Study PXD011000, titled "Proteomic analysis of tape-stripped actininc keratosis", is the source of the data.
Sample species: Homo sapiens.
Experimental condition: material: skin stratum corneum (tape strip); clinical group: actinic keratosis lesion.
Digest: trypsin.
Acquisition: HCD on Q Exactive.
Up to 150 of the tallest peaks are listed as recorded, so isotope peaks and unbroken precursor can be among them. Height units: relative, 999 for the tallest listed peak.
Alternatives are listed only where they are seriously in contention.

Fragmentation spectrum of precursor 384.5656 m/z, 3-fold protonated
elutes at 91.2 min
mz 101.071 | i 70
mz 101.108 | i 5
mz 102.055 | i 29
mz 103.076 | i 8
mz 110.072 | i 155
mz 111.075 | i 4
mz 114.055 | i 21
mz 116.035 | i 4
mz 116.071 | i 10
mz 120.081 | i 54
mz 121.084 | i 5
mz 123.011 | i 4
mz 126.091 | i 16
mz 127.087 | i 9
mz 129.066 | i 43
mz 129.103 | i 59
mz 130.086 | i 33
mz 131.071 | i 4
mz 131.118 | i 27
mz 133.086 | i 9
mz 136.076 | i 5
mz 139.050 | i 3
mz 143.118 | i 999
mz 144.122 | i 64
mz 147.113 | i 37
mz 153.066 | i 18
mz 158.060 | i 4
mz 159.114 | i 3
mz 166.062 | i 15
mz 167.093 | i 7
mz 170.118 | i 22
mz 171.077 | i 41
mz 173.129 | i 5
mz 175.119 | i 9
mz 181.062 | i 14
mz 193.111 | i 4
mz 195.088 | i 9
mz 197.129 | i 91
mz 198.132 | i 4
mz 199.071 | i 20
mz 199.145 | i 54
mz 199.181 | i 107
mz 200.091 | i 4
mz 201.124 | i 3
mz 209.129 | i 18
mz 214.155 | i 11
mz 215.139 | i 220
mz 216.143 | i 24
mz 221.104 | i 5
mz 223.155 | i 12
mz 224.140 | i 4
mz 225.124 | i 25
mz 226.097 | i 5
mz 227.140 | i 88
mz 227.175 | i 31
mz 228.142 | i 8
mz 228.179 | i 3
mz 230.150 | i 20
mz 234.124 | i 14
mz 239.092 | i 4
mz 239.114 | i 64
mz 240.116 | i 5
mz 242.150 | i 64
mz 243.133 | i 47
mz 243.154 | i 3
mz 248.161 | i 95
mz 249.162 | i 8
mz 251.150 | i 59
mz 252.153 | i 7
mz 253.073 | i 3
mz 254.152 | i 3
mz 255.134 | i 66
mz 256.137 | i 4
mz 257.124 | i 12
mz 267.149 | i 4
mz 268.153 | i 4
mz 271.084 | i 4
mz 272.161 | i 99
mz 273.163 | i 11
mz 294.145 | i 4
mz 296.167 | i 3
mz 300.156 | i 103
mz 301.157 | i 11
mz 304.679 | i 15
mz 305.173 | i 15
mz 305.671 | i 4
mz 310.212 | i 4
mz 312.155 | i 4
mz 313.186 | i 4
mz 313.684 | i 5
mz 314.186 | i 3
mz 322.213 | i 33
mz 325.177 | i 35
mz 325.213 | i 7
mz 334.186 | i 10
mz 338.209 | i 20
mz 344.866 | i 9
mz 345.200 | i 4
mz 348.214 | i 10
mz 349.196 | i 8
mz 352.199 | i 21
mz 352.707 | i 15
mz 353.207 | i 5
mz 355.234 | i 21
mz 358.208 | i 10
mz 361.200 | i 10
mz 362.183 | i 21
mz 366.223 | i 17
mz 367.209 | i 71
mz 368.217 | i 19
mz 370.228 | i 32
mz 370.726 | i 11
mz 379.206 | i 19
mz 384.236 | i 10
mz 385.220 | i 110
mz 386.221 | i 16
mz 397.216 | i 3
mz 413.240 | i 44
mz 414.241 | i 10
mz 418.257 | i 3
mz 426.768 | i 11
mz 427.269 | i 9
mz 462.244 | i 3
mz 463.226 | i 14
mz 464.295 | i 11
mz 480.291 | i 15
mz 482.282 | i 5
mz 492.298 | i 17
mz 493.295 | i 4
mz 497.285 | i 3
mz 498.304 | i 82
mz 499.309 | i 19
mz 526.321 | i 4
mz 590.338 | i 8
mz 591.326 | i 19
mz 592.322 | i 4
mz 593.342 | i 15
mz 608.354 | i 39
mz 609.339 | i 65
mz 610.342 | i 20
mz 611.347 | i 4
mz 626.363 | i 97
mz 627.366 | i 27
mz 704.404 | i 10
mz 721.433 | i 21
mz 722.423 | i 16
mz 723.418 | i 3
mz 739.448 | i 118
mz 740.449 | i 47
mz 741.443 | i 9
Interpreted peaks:
147.113  y1
248.161  y2
193.111  y3^2+
498.304  y4
626.363  y5
313.684  y5^2+
739.448  y6
370.228  y6^2+
426.768  y7^2+
300.156  b2
413.240  b3
526.321  b4
129.103  y1-H2O
130.086  y1-NH3
230.150  y2-H2O
116.071  y2-NH3^2+
367.209  y3-H2O
480.291  y4-H2O
608.354  y5-H2O
609.339  y5-NH3
304.679  y5-H2O^2+
305.173  y5-NH3^2+
721.433  y6-H2O
722.423  y6-NH3
418.257  y7-NH3^2+
482.282  y8-H2O^2+
143.118  a1
272.161  a2
199.181  internal-IL-CO
214.155  internal-LQ-CO
215.139  internal-EI-CO
221.104  internal-HT-H2O
223.155  internal-IH-CO
225.124  internal-EI-H2O
227.175  internal-IL
239.114  internal-HT
242.150  internal-LQ
243.133  internal-EI
251.150  internal-IH
334.186  internal-IHT-H2O
352.199  internal-IHT
355.234  internal-ILQ
492.298  internal-LQIH
101.071  immonium Q
101.108  immonium K
102.055  immonium E
110.072  immonium H
111.075  immonium H isotope
144.122  a1 isotope
216.143  internal-EI-CO isotope
228.179  internal-IL isotope
240.116  internal-HT isotope
243.154  internal-LQ isotope
249.162  y2 isotope
252.153  internal-IH isotope
273.163  a2 isotope
301.157  b2 isotope
305.671  y5-NH3^2+ isotope
314.186  y5^2+ isotope
370.726  y6^2+ isotope
414.241  b3 isotope
427.269  y7^2+ isotope
499.309  y4 isotope
610.342  y5-NH3 isotope
611.347  y5-NH3 2nd isotope
627.366  y5 isotope
740.449  y6 isotope
Potential peptides:
* [+57.0215]-LEILQIHTK: moderate, 70%
Neutral mass: 1150.675 Da